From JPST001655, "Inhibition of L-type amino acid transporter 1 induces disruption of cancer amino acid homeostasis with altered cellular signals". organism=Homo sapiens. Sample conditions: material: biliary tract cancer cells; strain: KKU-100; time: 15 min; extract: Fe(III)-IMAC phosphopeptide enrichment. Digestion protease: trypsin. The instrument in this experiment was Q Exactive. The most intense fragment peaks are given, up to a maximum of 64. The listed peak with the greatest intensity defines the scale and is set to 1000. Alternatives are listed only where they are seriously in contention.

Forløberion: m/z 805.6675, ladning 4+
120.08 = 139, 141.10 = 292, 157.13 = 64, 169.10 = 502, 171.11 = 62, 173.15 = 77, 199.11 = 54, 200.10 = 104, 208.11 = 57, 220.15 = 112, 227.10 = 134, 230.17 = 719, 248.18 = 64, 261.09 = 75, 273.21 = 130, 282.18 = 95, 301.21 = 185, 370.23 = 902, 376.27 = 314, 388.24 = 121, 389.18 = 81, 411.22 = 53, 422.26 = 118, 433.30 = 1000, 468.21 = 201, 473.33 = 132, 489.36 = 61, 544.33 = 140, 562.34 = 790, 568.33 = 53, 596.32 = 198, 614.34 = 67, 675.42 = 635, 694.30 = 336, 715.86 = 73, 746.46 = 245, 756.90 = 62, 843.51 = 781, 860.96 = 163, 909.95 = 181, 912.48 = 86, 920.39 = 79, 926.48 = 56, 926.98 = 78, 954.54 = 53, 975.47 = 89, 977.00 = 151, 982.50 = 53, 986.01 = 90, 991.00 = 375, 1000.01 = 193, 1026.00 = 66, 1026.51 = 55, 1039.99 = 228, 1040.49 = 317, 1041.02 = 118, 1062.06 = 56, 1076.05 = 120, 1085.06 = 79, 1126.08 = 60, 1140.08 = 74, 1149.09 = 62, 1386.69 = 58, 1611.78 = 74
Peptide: [+229.1629]-AS[+79.9663]PEPELQLRPYQMEVAQPALEGK[+229.1629]
Chance of being right: 99%
Mods: a TMT 6/10/11-plex tag on the N-terminus, phosphorylation on S2 and a TMT 6/10/11-plex tag on K24; Elemental formula: C134[13C]8H230N33[15N]2O45PS; Monoisotopic mass: 3218.6452 Da; Error: -1.4 ppm; Explained intensity: 82%; Bonds covered: 14 of 23; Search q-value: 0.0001; From protein: Interferon-induced helicase C domain-containing protein 1 (IFIH1, Q9BYX4); Position in protein: 300-323; Protein's organism: Homo sapiens; Measured neutral mass: 3218.641 Da; Order not fixed by the main ion series: P3-E4, P5-E6, L7-R10, P11-Q13, V16-Q18
Interpreted peaks:
120.08 = 139 = n/a, 141.10 = 292 = int(PA-CO), 157.13 = 64 = n/a, 169.10 = 502 = int(PA), 171.11 = 62 = int(VA), 173.15 = 77 = n/a, 199.11 = 54 = int(PE-CO), 200.10 = 104 = int(AQ), 208.11 = 57 = n/a, 220.15 = 112 = n/a, 227.10 = 134 = int(PE), 230.17 = 719 = tag ion, 248.18 = 64 = n/a, 261.09 = 75 = int(ME), 273.21 = 130 = a1, 282.18 = 95 = int(PAL), 301.21 = 185 = b1, 370.23 = 902 = b2-H3PO4, 376.27 = 314 = y1, 388.24 = 121 = n/a, 389.18 = 81 = int(PYQ), 411.22 = 53 = int(PALE), 422.26 = 118 = y6++, 433.30 = 1000 = y2, 468.21 = 201 = b2, 473.33 = 132 = n/a, 489.36 = 61 = n/a, 544.33 = 140 = y3-H2O, 562.34 = 790 = y3, 568.33 = 53 = n/a, 596.32 = 198 = b4-H3PO4, 614.34 = 67 = n/a, 675.42 = 635 = y4, 694.30 = 336 = b4, 715.86 = 73 = b10++, 746.46 = 245 = y5, 756.90 = 62 = y12-NH3++, 843.51 = 781 = y6, 860.96 = 163 = b13-H3PO4++, 909.95 = 181 = b13++, 912.48 = 86 = n/a, 920.39 = 79 = b6, 926.48 = 56 = b14-H3PO4++, 926.98 = 78 = b14-H3PO4++ 13C, 954.54 = 53 = y7-NH3, 975.47 = 89 = b14++, 977.00 = 151 = n/a, 982.50 = 53 = n/a, 986.01 = 90 = n/a, 991.00 = 375 = b15-H3PO4++, 1000.01 = 193 = n/a, 1026.00 = 66 = n/a, 1026.51 = 55 = n/a, 1039.99 = 228 = b15++, 1040.49 = 317 = b15++ 13C, 1041.02 = 118 = n/a, 1062.06 = 56 = n/a, 1076.05 = 120 = b17-H3PO4++, 1085.06 = 79 = n/a, 1126.08 = 60 = n/a, 1140.08 = 74 = b18-H3PO4++, 1149.09 = 62 = n/a, 1386.69 = 58 = n/a, 1611.78 = 74 = n/a